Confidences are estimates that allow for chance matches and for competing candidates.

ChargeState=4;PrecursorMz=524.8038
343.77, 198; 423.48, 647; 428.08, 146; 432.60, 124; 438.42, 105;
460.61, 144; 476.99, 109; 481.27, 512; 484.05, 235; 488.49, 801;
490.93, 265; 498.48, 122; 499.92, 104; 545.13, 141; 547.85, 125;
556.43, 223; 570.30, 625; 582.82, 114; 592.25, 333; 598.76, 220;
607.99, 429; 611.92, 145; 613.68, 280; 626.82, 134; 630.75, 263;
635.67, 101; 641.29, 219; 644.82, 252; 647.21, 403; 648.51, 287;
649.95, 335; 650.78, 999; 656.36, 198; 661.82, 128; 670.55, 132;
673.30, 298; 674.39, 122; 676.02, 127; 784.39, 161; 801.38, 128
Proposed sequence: ASQRKDAIKLAIQQRIQE - 99%
Mods: none; Monoisotopic mass: 2095.1862 Da; Mass error: -0.0 ppm; Bonds covered: 11 of 17; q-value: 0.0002; Stretches of unproven order: A1-D6, I8-K9
Peak identities: 343.77 b6²⁺; 499.92 b9²⁺; 545.13 y4; 556.43 b10²⁺; 570.30 b15³⁺; 592.25 b11²⁺; 607.99 b16³⁺; 648.51 b12²⁺; 650.78 b17³⁺; 656.36 y5-NH3; 670.55 y11²⁺; 673.30 y5; 674.39 y5 isotope; 784.39 y6-NH3; 801.38 y6

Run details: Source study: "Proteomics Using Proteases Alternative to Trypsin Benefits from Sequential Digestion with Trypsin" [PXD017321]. The sample originates from Schizosaccharomyces pombe OY26. Conditions of this sample: strain: oy26; material: whole cell lysate; extract: in-gel digest with GluC. The protein sample was treated with Glu-C for digestion. How were the spectra acquired? On LTQ Orbitrap Elite, using CID. Expect fragment mass errors of up to 0.5 m/z.